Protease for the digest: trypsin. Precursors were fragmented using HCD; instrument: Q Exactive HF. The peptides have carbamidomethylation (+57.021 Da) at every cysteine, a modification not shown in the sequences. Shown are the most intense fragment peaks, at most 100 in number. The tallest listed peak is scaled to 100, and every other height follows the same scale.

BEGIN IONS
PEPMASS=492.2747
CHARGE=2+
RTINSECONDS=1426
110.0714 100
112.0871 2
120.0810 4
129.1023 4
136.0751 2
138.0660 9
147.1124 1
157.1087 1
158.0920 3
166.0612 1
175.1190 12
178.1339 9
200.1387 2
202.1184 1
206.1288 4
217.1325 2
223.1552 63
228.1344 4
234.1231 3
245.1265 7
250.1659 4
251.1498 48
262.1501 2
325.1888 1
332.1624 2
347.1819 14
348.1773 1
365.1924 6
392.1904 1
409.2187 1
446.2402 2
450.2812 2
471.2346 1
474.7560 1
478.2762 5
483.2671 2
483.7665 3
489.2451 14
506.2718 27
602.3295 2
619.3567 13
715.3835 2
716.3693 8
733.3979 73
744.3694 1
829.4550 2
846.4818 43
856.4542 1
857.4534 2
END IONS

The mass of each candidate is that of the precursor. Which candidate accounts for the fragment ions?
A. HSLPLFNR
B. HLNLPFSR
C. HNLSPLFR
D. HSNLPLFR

(B)
The b and y ion matches total 2 for A, 10 for B, 4 for C and 2 for D.

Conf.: 99%
Peaks accounted for: 110.0714 [immonium H]; 112.0871 [immonium R-NH3]; 120.0810 [immonium F]; 157.1087 [y1-H2O]; 158.0920 [y1-NH3]; 175.1190 [y1]; 200.1387 [int. LN-CO]; 223.1552 [a2]; 228.1344 [int. LN]; 245.1265 [y2-NH3]; 251.1498 [b2]; 262.1501 [y2]; 325.1888 [int. NLP]; 332.1624 [int. PFS]; 347.1819 [b3-H2O]; 365.1924 [b3]; 392.1904 [y3-NH3]; 409.2187 [y3]; 450.2812 [a4]; 478.2762 [b4]; 483.2671 [p-H2O++]; 483.7665 [p-H2O++ isotope]; 489.2451 [y4-NH3]; 506.2718 [y4]; 602.3295 [y5-NH3]; 619.3567 [y5]; 715.3835 [y6-H2O]; 716.3693 [y6-NH3]; 733.3979 [y6]; 829.4550 [y7-NH3]; 846.4818 [y7]